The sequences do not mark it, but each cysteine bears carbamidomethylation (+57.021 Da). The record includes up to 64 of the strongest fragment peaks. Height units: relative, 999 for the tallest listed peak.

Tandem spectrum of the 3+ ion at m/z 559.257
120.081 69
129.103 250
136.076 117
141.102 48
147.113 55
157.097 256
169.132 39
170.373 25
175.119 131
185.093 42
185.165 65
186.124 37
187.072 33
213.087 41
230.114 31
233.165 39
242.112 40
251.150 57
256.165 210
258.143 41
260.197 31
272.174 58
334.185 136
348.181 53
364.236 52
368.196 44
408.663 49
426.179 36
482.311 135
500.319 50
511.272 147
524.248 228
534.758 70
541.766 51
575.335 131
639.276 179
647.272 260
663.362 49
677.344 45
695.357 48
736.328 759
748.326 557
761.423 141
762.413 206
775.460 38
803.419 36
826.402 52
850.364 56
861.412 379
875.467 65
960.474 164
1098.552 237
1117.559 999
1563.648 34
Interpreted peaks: 136.08 is immonium Y, 175.12 is y1, 251.15 is b2, 348.18 is b6^2, 364.24 is b3, 511.27 is b4, 524.25 is y4, 639.28 is y5, 677.34 is b6-18, 695.36 is b6, 736.33 is y6, 826.40 is b7
Plausible peptides:
* IHLM[Oxidation]PSMNPDGYER (prob. 0.99)
PTMs: oxidation on M4
Intensity explained: 26%
Cleavages seen: 9 of 13
Source protein: Carboxypeptidase D-like isoform X1 (LOC113502763, A0A7E5WJC2)
Residues: 542-555
Protein's organism: Trichoplusia ni
Measured neutral mass: 1674.749 Da
Stretches of unproven order: I1-H2, P5-S6, G11-E13

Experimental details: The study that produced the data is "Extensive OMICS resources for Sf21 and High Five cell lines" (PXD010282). Species listed for the study: Spodoptera frugiperda and Trichoplusia ni. Protein cleavage by trypsin. Fragments with a clear isotope pattern were recalculated as singly charged ions.